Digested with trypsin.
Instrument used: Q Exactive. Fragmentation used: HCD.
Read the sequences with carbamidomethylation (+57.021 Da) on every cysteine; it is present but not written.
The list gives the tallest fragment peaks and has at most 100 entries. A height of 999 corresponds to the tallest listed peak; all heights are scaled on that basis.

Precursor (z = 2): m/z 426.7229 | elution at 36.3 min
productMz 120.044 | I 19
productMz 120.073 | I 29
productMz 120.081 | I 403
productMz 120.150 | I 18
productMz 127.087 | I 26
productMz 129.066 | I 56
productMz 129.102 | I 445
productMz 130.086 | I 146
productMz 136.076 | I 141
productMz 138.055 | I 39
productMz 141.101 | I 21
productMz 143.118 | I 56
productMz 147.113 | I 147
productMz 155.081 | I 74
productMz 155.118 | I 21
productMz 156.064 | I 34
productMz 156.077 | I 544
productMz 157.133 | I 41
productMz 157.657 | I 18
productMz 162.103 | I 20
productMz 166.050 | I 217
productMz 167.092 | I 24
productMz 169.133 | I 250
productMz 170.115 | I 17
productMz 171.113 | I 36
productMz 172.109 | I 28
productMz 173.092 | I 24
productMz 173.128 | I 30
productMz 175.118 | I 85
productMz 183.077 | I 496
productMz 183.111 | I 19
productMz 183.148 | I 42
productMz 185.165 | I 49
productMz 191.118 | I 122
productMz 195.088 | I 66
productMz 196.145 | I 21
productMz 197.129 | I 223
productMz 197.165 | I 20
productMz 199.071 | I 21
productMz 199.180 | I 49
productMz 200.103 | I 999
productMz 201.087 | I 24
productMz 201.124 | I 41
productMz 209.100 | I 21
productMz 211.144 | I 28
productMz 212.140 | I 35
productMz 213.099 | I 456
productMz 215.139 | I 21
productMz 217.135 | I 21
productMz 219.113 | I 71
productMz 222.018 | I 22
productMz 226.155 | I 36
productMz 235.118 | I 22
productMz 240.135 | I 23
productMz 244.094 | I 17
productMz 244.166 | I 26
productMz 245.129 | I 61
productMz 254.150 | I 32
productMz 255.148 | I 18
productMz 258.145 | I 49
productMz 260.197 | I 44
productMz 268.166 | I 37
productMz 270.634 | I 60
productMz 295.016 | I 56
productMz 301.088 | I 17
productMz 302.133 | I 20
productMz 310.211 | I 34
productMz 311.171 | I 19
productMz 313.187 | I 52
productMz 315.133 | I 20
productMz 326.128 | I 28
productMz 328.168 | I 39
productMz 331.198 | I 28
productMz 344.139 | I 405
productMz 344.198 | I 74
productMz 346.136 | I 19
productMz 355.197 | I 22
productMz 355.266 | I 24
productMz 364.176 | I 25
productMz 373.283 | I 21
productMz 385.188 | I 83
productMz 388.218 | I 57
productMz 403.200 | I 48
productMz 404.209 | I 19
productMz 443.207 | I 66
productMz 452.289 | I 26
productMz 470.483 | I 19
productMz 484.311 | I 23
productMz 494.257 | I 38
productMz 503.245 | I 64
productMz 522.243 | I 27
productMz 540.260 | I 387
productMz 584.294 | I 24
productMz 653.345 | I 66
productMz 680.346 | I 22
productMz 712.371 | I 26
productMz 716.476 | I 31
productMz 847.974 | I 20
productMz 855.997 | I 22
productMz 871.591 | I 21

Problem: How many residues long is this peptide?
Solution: Its length is 8 residues.

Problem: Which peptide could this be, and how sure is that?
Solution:
* AQIPVMGH	99%

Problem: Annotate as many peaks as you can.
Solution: 156.077 [y1], 213.099 [y2], 344.139 [y3], 443.207 [y4], 540.260 [y5], 270.634 [y5(2+)], 653.345 [y6], 200.103 [b2], 313.187 [b3], 195.088 [y2-H2O], 326.128 [y3-H2O], 183.077 [b2-NH3], 680.346 [b7-NH3], 172.109 [a2], 169.133 [internal PV-CO], 183.148 [internal IP-CO], 197.129 [internal PV], 211.144 [internal IP], 310.211 [internal IPV], 328.168 [internal PVM], 385.188 [internal PVMG]

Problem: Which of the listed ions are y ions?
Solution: y1, y2, y3, y4, y5 and y6.

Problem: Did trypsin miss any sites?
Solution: No.

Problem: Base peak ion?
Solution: m/z 200.103 is b2: the first 2 residues (AQ), charge 1+.

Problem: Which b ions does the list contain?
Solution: b2 and b3.